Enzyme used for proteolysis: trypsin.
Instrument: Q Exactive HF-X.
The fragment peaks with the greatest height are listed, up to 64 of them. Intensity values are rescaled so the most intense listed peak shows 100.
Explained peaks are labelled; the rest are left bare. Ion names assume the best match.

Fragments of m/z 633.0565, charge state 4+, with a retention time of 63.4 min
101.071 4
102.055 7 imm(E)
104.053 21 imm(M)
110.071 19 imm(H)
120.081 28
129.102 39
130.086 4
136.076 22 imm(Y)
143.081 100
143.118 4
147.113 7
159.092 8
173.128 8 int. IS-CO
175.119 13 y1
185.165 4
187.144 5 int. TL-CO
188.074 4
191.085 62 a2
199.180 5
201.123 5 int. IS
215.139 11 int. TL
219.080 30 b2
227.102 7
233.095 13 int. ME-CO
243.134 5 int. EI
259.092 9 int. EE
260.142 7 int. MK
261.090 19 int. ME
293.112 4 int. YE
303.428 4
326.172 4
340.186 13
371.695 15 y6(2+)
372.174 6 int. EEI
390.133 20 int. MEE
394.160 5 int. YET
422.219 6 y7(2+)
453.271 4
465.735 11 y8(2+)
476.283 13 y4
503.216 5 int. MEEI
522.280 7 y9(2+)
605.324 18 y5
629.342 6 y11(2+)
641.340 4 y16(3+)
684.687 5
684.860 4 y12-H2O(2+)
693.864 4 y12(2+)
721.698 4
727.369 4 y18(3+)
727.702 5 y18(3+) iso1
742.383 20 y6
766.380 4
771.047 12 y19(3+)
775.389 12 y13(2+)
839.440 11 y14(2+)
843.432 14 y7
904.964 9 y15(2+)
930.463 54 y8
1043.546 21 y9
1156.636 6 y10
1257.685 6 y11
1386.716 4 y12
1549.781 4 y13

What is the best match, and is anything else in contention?
SMMEEIMKYETLISTHESTIR [99%]

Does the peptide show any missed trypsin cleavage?
Yes, 1: after K8.

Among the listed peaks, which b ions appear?
b2.